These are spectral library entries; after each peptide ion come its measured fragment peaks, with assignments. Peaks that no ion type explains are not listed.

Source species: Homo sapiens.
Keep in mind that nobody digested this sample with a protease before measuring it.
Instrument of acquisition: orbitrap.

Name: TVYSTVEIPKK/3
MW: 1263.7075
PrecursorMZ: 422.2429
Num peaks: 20
129.10 92 y1-18
130.09 17 y1-17
136.08 100 Imm-Y
147.11 22 y1
173.13 83 a2
201.12 14 b2
223.11 11 int(YS-28)
226.16 25 int(PK)
233.09 5 int(YS-18)
251.10 7 int(YS)
275.21 6 y2
330.17 4 int(TVE)
372.26 49 y3
417.20 4 int(STVE)
485.35 9 y4
596.38 4 y5-18
614.39 12 y5
713.46 8 y6
814.51 12 y7
901.54 14 y8
Estimated confidence: 99%

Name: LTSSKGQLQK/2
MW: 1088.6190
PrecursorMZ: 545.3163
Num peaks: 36
129.10 62 y1-18
130.09 16 y1-17
147.11 22 y1
161.09 5 int(TS-28)
171.08 5 int(TS-18)
186.09 9 int(GQ)
187.14 39 a2
189.09 4 int(TS)
197.13 19 b2-18
215.14 18 b2
216.13 7 int(SK)
242.15 5 int(QL)
257.16 11 y2-18
258.15 18 y2-17
275.17 8 y2
284.16 8 b3-18
299.17 9 int(GQL)
388.26 9 y3
427.27 5 int(KGQL)
499.29 4 b5-18
516.32 3 y4
556.31 12 b6-18
573.34 48 y5
674.39 4 a7
684.37 4 b7-18
701.43 25 y6
702.38 22 b7
770.45 3 y7-18
771.44 4 y7-17
788.47 37 y7
815.47 7 b8
857.49 6 y8-18
858.47 15 y8-17
875.50 100 y8
959.52 9 y9-17
976.55 62 y9
Estimated confidence: 99%